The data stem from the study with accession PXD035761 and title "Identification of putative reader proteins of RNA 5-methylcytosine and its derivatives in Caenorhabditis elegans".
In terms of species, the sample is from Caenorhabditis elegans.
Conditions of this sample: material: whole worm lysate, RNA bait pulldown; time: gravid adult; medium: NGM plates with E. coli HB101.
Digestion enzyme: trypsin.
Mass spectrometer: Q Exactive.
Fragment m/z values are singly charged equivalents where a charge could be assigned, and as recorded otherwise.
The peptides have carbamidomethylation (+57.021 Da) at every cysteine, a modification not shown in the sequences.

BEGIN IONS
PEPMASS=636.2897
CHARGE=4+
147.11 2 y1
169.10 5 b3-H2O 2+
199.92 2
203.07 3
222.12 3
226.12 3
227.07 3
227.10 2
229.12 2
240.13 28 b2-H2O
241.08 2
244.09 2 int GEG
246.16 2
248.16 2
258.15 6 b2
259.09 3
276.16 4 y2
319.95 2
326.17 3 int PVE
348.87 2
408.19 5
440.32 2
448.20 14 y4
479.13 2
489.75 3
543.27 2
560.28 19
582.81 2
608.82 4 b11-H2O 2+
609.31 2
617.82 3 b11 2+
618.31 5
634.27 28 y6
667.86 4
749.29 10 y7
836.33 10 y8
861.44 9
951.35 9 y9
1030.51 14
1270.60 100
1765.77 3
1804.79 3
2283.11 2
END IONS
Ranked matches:
1. EKPVEKPEEPAVEEDSDGEGDEK	90%
Precursor error: +2.2 ppm
Species: Caenorhabditis elegans
Measured neutral mass: 2541.130 Da
Order not shown by the fragments: E1-K2, P3-A11, V12-E14, G18-E19, G20-D21